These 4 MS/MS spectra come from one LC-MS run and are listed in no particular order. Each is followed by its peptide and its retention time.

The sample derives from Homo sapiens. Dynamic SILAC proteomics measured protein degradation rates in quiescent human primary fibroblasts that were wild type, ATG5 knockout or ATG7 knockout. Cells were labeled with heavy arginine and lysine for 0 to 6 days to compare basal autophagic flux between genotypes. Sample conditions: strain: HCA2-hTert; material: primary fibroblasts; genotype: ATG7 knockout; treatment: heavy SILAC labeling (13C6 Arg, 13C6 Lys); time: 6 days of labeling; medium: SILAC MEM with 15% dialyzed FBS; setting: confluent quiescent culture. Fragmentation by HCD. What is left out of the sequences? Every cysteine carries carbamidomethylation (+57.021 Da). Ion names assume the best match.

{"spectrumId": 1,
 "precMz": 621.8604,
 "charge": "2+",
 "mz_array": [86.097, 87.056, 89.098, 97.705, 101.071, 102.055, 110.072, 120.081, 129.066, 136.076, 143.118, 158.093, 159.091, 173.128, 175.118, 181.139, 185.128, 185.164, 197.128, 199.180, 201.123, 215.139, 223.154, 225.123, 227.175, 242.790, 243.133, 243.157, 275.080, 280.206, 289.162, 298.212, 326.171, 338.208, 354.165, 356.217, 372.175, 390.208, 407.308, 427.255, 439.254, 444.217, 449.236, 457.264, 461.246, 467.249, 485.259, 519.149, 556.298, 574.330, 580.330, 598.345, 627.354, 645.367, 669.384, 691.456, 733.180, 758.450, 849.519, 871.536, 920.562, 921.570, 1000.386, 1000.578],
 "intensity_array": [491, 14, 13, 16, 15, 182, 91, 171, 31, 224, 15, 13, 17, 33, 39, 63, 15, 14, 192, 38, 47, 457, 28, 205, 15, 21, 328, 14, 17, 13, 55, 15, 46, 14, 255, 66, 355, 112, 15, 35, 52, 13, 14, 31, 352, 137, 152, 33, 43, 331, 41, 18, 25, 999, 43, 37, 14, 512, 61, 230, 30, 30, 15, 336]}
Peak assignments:
| m/z | ion |
|---|---|
| 175.118 | y1 |
| 289.162 | y3 |
| 390.208 | y4 |
| 461.246 | y5 |
| 574.330 | y6 |
| 645.367 | y7 |
| 758.450 | y8 |
| 871.536 | y9 |
| 1000.578 | y10 |
| 243.133 | b2 |
| 372.175 | b3 |
| 485.259 | b4 |
| 598.345 | b5 |
| 669.384 | b6 |
| 158.093 | y1-17 |
| 444.217 | y5-17 |
| 627.354 | y7-18 |
| 225.123 | b2-18 |
| 354.165 | b3-18 |
| 467.249 | b4-18 |
| 580.330 | b5-18 |
| 102.055 | a1 |
| 215.139 | a2 |
| 457.264 | a4 |
| 185.128 | internal-IA |
| 199.180 | internal-LI-28 |
| 227.175 | internal-LI |
| 298.212 | internal-LIA |
| 338.208 | internal-IEL-18 |
| 356.217 | internal-IEL |
| 427.255 | internal-ELIA |
| 86.097 | immonium L/I |
Leading candidate: EIELIAIATGGR
Confidence in the match: 99%
Not ruled out: n/a
Elution time: 69.5 minutes

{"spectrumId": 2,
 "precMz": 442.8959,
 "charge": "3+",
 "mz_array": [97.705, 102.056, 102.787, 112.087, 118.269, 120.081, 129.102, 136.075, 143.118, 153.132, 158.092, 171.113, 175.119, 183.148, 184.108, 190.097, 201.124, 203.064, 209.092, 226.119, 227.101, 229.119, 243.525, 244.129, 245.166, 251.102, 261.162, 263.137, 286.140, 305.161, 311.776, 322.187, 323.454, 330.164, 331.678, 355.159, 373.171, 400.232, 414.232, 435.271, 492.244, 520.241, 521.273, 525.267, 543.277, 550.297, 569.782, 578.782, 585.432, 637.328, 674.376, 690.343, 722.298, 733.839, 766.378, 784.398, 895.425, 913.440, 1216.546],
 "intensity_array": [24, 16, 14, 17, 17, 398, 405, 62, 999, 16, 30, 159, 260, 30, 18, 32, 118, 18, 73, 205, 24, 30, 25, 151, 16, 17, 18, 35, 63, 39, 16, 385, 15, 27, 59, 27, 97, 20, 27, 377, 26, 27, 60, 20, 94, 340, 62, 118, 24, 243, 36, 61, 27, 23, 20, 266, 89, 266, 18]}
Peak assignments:
| m/z | ion |
|---|---|
| 175.119 | y1 |
| 322.187 | y2 |
| 435.271 | y3 |
| 550.297 | y4 |
| 637.328 | y5 |
| 784.398 | y6 |
| 913.440 | y7 |
| 521.273 | y8^2 |
| 578.782 | y9^2 |
| 171.113 | b2 |
| 286.140 | b3 |
| 414.232 | b4 |
| 543.277 | b5 |
| 690.343 | b6 |
| 158.092 | y1-17 |
| 305.161 | y2-17 |
| 895.425 | y7-18 |
| 569.782 | y9-18^2 |
| 525.267 | b5-18 |
| 263.137 | b5-18^2 |
| 143.118 | a2 |
| 201.124 | internal-LD-28 |
| 203.064 | internal-SD |
| 229.119 | internal-LD |
| 244.129 | internal-DK |
| 355.159 | internal-DKE-18 |
| 373.171 | internal-DKE |
| 492.244 | internal-KEFS |
| 520.241 | internal-DKEF |
| 102.056 | immonium E |
| 112.087 | immonium R-17 |
| 120.081 | immonium F |
Leading candidate: GLDKEFSDIFR
Confidence in the match: 99%
Not ruled out: n/a
Elution time: 63.6 minutes

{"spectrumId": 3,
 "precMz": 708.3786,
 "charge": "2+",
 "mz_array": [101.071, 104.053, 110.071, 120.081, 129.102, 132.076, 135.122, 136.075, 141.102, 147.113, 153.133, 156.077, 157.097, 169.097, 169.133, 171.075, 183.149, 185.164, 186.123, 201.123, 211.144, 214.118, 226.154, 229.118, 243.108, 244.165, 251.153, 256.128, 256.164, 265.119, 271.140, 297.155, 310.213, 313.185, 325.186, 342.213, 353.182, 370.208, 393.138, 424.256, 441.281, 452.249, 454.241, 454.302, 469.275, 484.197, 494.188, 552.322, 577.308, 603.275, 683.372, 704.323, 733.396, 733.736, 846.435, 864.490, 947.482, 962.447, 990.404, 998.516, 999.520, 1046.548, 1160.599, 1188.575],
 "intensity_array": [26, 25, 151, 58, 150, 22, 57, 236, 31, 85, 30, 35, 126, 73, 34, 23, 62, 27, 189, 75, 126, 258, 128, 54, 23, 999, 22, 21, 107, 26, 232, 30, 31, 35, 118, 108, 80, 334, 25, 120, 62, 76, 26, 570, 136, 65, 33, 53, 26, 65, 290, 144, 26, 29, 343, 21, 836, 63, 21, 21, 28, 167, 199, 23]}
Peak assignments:
| m/z | ion |
|---|---|
| 147.113 | y1 |
| 244.165 | y2 |
| 454.302 | y4 |
| 683.372 | y7 |
| 846.435 | y8 |
| 947.482 | y9 |
| 1046.548 | y10 |
| 1160.599 | y11 |
| 157.097 | b2 |
| 256.164 | b3 |
| 370.208 | b4 |
| 469.275 | b5 |
| 962.447 | b10 |
| 226.154 | y2-18 |
| 353.182 | b4-17 |
| 452.249 | b5-17 |
| 129.102 | a2 |
| 342.213 | a4 |
| 441.281 | a5 |
| 183.149 | internal-PI-28 |
| 186.123 | internal-VN-28 |
| 201.123 | internal-VT |
| 211.144 | internal-PI |
| 214.118 | internal-VN |
| 265.119 | internal-TY |
| 271.140 | internal-GVN |
| 313.185 | internal-VNV |
| 393.138 | internal-YGGD |
| 136.075 | immonium Y |
Leading candidate: VGVNVTYGGDPIPK
Confidence in the match: 99%
Not ruled out: n/a
Elution time: 51.3 minutes

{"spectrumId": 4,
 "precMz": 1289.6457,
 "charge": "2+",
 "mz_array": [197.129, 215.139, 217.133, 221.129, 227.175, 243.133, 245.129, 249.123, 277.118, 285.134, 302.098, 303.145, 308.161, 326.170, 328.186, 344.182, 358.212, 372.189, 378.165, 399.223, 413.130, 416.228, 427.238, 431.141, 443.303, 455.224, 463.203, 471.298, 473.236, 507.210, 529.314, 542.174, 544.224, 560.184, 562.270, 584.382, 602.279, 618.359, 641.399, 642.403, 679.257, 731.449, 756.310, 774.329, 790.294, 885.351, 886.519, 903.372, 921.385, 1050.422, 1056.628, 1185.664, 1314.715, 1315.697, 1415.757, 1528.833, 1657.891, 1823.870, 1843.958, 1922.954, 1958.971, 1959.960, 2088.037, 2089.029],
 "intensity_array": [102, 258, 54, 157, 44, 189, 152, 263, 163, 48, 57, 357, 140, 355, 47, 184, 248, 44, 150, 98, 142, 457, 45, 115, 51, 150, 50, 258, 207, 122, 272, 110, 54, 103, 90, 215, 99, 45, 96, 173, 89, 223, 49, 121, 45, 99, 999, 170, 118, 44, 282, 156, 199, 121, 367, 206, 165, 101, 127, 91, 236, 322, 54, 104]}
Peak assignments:
| m/z | ion |
|---|---|
| 303.145 | y2 |
| 416.228 | y3 |
| 529.314 | y4 |
| 642.403 | y5 |
| 886.519 | y7 |
| 1056.628 | y9 |
| 1185.664 | y10 |
| 1314.715 | y11 |
| 1415.757 | y12 |
| 1528.833 | y13 |
| 1657.891 | y14 |
| 1843.958 | y16 |
| 1958.971 | y17 |
| 2088.037 | y18 |
| 243.133 | b2 |
| 344.182 | b3 |
| 921.385 | b8 |
| 1050.422 | b9 |
| 285.134 | y2-18 |
| 326.170 | b3-18 |
| 473.236 | b4-18 |
| 602.279 | b5-18 |
| 774.329 | b7-18 |
| 903.372 | b8-18 |
| 215.139 | a2 |
| 217.133 | internal-PF-28 |
| 221.129 | internal-TF-28 |
| 227.175 | internal-LI |
| 245.129 | internal-PF |
| 249.123 | internal-TF |
| 277.118 | internal-FE |
| 302.098 | internal-EN(deam)G |
| 358.212 | internal-LPF |
| 378.165 | internal-TFE |
| 431.141 | internal-EN(deam)GE |
| 471.298 | internal-LPFL |
| 584.382 | internal-PFLIL |
| 731.449 | internal-PFLILF |
| 1959.960 | y17 isotope |
| 2089.029 | y18 isotope |
Leading candidate: EITFEN(deam)GEELTEEGLPFLILFH
Confidence in the match: 99%
Not ruled out: n/a
Elution time: 82.8 minutes